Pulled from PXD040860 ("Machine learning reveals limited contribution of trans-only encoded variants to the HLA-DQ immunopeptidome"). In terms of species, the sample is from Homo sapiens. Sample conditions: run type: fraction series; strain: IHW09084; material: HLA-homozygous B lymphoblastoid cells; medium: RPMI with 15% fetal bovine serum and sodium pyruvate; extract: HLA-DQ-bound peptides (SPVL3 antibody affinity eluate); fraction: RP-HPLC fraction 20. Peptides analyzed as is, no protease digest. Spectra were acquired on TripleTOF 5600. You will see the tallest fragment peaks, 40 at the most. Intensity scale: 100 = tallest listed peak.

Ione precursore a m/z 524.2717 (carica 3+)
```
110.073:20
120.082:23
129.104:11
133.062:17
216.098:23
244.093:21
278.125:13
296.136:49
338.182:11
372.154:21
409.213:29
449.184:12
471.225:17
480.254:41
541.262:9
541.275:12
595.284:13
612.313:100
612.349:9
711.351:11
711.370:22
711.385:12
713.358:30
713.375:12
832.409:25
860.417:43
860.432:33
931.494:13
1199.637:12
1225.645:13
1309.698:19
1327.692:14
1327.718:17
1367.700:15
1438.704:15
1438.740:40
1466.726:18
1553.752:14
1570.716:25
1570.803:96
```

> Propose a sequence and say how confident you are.
NEQVKNFVASHIAN (confidence 99%)

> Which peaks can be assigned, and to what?
133.062 (y1) | 541.275 (y5) | 612.313 (y6) | 711.385 (y7) | 1199.637 (y11) | 1327.718 (y12) | 244.093 (b2) | 372.154 (b3) | 471.225 (b4) | 713.358 (b6) | 860.432 (b7) | 480.254 (b8^2+) | 1367.700 (b12) | 1438.740 (b13) | 595.284 (y6-NH3) | 1309.698 (y12-H2O) | 711.370 (b13-NH3^2+) | 216.098 (a2) | 1570.803 (p) | 278.125 (int ASH-H2O) | 296.136 (int ASH) | 338.182 (int SHI) | 110.073 (H immonium) | 120.082 (F immonium)

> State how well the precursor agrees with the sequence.
Error +2.1 ppm vs. calculated m/z 524.2706.

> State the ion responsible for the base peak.
m/z: 612.313 | Ion: y6 | Description: the last 6 residues (ASHIAN), charge 1+

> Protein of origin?
Apolipoprotein B-100 (APOB, P04114), residues 586 to 599.

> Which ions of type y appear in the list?
y1, y5, y6, y7, y11 and y12.